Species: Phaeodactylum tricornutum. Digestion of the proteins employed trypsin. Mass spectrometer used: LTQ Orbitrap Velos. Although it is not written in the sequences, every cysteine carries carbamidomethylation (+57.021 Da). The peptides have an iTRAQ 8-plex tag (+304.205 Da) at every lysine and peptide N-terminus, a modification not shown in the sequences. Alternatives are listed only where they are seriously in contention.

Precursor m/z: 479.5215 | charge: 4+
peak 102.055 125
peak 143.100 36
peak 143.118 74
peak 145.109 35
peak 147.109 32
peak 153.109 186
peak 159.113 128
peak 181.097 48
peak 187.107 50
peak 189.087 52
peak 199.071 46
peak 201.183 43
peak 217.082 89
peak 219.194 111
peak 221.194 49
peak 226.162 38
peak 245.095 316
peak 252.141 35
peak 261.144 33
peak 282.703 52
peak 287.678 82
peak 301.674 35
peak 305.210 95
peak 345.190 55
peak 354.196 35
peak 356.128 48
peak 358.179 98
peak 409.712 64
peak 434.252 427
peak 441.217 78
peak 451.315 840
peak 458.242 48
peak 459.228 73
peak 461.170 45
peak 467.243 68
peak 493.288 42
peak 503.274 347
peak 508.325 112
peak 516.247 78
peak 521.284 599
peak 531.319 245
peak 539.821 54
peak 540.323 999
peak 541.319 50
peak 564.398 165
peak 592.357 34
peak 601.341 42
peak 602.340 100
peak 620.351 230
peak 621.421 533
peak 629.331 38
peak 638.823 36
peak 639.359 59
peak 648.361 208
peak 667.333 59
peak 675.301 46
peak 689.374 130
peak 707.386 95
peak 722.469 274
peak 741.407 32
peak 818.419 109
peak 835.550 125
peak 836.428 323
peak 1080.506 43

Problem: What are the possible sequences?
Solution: ESVSEPM(+15.99)LTGLK (near certain, 99%)

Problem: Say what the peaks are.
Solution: 102.055 = Imm-E; 159.113 = internal-SV-CO; 187.107 = internal-SV; 189.087 = internal-SE-CO; 199.071 = internal-SE-H2O; 217.082 = internal-SE; 226.162 = y1 2+; 245.095 = internal-PM(+15.99); 282.703 = y2 2+; 305.210 = cleaved tag; 358.179 = internal-PM(+15.99)L; 434.252 = b1; 451.315 = y1; 459.228 = internal-PM(+15.99)LT; 461.170 = internal-SEPM(+15.99); 493.288 = a2; 503.274 = b2-H2O; 508.325 = y7-CH4SO 2+; 516.247 = internal-PM(+15.99)LTG; 521.284 = b2; 531.319 = y7-H2O 2+; 540.323 = y7 2+; 564.398 = y2; 592.357 = a3; 602.340 = b3-H2O; 620.351 = b3; 621.421 = y3; 629.331 = internal-PM(+15.99)LTGL; 639.359 = y9-H2O 2+; 648.361 = y9 2+; 689.374 = b4-H2O; 707.386 = b4; 722.469 = y4; 741.407 = y11 2+; 818.419 = b5-H2O; 835.550 = y5; 836.428 = b5; 1080.506 = b7